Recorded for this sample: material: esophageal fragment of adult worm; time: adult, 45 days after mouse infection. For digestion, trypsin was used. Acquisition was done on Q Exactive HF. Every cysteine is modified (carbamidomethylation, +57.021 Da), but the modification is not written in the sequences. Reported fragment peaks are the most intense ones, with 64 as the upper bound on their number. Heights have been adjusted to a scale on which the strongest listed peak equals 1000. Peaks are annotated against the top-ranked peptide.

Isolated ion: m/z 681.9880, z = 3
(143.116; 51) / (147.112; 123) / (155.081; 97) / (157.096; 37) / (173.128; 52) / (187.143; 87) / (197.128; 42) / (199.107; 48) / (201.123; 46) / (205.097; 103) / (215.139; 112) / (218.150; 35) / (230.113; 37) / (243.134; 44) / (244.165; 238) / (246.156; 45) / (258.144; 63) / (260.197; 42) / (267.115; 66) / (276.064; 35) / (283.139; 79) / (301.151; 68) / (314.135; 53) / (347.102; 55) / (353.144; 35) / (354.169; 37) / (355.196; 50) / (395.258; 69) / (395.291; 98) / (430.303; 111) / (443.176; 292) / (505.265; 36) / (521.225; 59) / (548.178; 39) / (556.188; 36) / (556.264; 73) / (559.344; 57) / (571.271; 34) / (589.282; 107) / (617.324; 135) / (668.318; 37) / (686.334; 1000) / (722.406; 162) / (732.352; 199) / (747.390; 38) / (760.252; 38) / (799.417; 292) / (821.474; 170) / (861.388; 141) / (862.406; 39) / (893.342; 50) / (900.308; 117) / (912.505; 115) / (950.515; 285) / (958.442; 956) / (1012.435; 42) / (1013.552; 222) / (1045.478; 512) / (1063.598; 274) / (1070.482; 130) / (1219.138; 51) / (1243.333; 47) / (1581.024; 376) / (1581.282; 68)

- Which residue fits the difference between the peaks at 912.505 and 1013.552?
  The residue matching the gap of 101.047 is threonine (T), residue mass 101.048.

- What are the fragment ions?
  y6 686.33; y7 799.42; PTDE internal 443.18; y2 244.17; y9 1013.55; y1 147.11; b9-18 900.31; y8 912.51; y5 589.28; b3 347.10; PTD internal 314.14; y3-18 355.20; b5 548.18; b7 760.25; y6-18 668.32; b2 276.06; y5-18 571.27

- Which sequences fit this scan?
  CDANSPDASITILPTDEPK (99%)
Likely co-fragmented peptide: FGISPEDIEEAR [z=2] - b2 205.10; y2 246.16; y5 617.32; y6 732.35; y7 861.39; y8 958.44; y9 1045.48